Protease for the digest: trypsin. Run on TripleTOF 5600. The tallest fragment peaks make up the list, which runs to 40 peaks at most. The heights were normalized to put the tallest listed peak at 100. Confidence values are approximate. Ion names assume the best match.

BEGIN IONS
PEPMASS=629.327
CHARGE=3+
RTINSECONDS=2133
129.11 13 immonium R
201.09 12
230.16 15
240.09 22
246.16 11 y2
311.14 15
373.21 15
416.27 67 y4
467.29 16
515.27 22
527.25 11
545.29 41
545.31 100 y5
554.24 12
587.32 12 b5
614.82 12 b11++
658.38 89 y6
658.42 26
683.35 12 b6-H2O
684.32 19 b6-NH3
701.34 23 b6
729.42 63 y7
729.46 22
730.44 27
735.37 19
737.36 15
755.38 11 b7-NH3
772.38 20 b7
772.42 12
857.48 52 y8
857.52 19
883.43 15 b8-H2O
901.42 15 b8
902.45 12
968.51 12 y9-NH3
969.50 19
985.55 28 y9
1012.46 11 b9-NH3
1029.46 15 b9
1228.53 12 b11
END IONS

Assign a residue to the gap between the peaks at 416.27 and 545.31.
The gap is 129.04, which matches glutamate (E), residue mass 129.04.

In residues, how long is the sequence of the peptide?
It has 17 residues.

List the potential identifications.
TKEDLNAEQQAIEAVAR
Estimated probability: 0.99
Other contenders: none in contention